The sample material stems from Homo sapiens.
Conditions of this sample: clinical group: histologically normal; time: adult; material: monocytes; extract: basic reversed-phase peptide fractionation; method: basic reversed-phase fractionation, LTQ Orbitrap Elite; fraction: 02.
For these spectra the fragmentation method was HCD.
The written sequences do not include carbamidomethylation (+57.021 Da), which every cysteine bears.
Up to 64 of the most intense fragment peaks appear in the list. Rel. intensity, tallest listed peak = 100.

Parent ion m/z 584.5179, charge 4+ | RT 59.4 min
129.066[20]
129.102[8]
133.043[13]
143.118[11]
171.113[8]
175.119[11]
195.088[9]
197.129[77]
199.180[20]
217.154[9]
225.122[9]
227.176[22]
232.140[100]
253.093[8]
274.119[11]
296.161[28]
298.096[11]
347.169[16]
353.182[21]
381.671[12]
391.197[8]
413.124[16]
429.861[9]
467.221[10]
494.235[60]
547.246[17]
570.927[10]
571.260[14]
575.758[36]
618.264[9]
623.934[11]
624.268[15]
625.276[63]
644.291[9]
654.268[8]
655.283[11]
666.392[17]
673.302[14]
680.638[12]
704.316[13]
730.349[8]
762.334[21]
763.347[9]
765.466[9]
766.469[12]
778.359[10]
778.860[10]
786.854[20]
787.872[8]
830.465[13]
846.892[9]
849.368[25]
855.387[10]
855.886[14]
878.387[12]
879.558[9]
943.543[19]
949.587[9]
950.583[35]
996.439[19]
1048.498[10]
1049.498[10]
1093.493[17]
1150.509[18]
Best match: [-17.0265]-QIAGLCHDLGHGPFSHMFDGR
How sure: 0.99
PTMs: cyclisation to pyroglutamate on the N-terminus
Calculated monoisotopic mass: 2334.0422 Da
Intensity explained: 76%
Protein match: Deoxynucleoside triphosphate triphosphohydrolase SAMHD1 (SAMHD1, Q9Y3Z3)
Position in protein: 200-220
Interpreted peaks: 129.07 int AG; 133.04 Imm-C(cam); 143.12 int GL-CO; 171.11 int GL; 175.12 y1; 195.09 int GH; 197.13 a2; 225.12 b2; 232.14 y2; 253.09 int HD; 296.16 b3; 298.10 int CH; 347.17 y3; 353.18 b4; 381.67 y6^2+; 413.12 int CHD; 429.86 y11^3+; 494.24 y4; 547.25 y9^2+; 570.93 b16^3+; 571.26 b16^3+ isotope; 575.76 y10^2+; 623.93 y16^3+; 624.27 y16^3+ isotope; 625.28 y5; 644.29 y11^2+; 680.64 y18^3+; 704.32 y19^3+; 762.33 y6; 763.35 b7; 778.36 b15-H2O^2+; 778.86 b15-NH3^2+; 786.85 y14^2+; 846.89 b16-H2O^2+; 849.37 y7; 855.39 y15^2+; 855.89 b16^2+; 878.39 b8; 996.44 y8; 1048.50 b10; 1049.50 b10 isotope; 1093.49 y9; 1150.51 y10